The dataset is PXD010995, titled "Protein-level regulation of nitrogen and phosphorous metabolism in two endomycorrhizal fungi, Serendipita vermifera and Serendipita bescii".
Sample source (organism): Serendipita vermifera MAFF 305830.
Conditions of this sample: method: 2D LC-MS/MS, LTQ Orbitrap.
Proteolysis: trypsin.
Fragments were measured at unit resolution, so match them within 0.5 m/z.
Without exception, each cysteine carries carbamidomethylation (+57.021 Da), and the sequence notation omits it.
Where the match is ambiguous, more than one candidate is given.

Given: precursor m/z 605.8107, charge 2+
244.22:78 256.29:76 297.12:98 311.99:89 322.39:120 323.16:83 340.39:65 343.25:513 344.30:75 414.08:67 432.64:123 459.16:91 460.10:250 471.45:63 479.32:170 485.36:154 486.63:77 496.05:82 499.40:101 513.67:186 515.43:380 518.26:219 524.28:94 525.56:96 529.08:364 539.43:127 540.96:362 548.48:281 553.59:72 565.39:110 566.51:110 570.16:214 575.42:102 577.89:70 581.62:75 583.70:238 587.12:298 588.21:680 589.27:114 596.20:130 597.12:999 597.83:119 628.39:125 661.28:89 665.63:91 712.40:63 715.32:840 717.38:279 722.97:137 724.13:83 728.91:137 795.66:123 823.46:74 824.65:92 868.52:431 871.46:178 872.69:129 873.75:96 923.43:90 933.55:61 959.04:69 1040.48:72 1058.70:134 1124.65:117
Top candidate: GPGQGVSLGDAPR 0.95
Modified residues: none
Molecular formula: C50H83N17O18
Monoisotopic mass: 1209.6102 Da
Explained intensity: 37%
Backbone bonds with an ion: 6 of 12
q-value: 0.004
Precursor neutral mass: 1209.607 Da
Order not fixed by the main ion series: G1-P2, G3-Q4, G5-V6, G9-D10, A11-R13
Peak assignments:
m/z 343.25: y3
m/z 515.43: y5
m/z 628.39: y6
m/z 715.32: y7
m/z 871.46: y9
m/z 529.08: y11++
m/z 340.39: b4
m/z 868.52: b10
m/z 479.32: b6-NH3
m/z 565.39: b7-H2O
m/z 597.12: parent-H2O++